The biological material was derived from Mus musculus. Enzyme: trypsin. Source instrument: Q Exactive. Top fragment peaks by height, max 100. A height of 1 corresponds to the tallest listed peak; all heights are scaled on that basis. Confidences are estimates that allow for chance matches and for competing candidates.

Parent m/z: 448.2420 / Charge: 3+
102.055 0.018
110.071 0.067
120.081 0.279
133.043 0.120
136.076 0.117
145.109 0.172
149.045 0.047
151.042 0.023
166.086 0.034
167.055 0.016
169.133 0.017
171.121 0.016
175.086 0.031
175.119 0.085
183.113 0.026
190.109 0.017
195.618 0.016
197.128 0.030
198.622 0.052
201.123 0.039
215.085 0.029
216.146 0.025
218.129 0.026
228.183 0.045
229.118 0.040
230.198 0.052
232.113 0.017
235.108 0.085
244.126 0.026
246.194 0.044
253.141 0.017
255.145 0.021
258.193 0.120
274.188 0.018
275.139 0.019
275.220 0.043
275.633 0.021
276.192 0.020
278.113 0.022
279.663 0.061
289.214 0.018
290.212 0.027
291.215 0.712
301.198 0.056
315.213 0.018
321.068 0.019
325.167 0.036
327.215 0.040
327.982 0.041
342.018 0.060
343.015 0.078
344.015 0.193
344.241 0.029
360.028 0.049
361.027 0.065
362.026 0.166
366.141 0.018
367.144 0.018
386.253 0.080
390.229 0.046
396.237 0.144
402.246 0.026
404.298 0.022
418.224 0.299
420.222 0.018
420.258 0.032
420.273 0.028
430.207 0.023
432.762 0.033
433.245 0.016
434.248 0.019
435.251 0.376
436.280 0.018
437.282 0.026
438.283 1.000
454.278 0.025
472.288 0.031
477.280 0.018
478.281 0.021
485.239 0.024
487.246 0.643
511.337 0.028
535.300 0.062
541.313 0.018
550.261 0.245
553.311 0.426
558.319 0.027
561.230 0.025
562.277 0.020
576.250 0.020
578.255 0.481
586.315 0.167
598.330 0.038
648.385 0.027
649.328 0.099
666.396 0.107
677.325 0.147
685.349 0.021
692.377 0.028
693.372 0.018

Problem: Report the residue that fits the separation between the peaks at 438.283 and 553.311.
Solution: Gap: 115.028 | Match: aspartate (D) | Residue mass: 115.027

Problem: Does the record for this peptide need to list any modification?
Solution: Yes, it has an iTRAQ 4-plex tag on the N-terminus, carbamidomethylation on C2, carbamidomethylation on C3 and an iTRAQ 4-plex tag on K8.

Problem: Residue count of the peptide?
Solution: Peptide length = 8 residues.

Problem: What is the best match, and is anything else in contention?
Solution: (+144.10)-LC(+57.02)C(+57.02)VLDFK(+144.10)
Assignment confidence: 0.99

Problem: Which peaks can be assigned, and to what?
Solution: y1 = 291.215, y2 = 438.283, y3 = 553.311, y4 = 666.396, b1 = 258.193, b2 = 418.224, b3 = 578.255, b4 = 677.325, y1-17 = 274.188, y2-18 = 420.273, y3-18 = 535.300, y4-18 = 648.385, a1 = 230.198, a2 = 390.229, a3 = 550.261, a4 = 649.328, int. LD-28 = 201.123, int. LD = 229.118, int. C(+57.02)C(+57.02) = 321.068, immonium F = 120.081, immonium C(cam) = 133.043, intact tag = 145.109

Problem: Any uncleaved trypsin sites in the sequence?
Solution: No site was missed.

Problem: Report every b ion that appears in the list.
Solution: b1, b2, b3 and b4.

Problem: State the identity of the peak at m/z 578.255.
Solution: It is b3 at m/z 578.255: the first 3 residues (LCC), charge 1+.

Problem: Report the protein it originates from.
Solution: Beta-defensin 22 (Defb22, Q8BVC1), residues 57 to 64.